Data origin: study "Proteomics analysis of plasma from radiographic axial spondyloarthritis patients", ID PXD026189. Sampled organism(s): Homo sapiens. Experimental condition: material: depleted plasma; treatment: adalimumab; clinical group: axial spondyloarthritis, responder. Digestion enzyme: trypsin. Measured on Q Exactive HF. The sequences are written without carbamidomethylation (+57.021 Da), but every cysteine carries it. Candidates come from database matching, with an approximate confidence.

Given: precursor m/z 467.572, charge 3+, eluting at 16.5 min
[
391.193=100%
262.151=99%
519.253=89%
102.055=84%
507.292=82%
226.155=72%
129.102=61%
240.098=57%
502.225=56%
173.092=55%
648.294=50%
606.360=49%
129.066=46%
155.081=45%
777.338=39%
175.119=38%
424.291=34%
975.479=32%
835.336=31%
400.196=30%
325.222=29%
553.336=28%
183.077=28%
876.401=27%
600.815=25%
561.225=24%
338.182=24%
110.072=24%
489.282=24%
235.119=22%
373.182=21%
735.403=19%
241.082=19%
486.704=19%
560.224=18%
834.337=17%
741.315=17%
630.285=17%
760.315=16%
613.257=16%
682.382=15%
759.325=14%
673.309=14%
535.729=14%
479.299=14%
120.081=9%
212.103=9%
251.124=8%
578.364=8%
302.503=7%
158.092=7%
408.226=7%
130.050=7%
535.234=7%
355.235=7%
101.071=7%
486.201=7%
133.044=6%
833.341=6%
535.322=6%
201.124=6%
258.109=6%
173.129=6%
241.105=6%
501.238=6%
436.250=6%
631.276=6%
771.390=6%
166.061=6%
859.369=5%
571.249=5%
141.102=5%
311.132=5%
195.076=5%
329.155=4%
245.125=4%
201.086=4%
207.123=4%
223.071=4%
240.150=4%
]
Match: EAPKVVEEQESR 99%
Mods: none | Theoretical neutral mass: 1399.6943 Da | Intensity explained: 66% | Backbone bonds with an ion: 9 of 11 | Neutral mass: 1399.694 Da | Residues the ladder does not order: E1-A2, P3-K4
Assigned peaks:
mz,ion
175.119,y1
262.151,y2
391.193,y3
519.253,y4
648.294,y5
777.338,y6
876.401,y7
975.479,y8
600.815,y10++
201.086,b2
158.092,y1-NH3
245.125,y2-NH3
373.182,y3-H2O
501.238,y4-H2O
502.225,y4-NH3
251.124,y4-H2O++
630.285,y5-H2O
759.325,y6-H2O
760.315,y6-NH3
183.077,b2-H2O
408.226,b4-H2O
507.292,b5-H2O
606.360,b6-H2O
735.403,b7-H2O
102.055,a1
173.092,a2
226.155,int PK
240.098,int EQ-H2O
258.109,int EQ
325.222,int PKV
424.291,int PKVV
553.336,int PKVVE
682.382,int PKVVEE
101.071,imm Q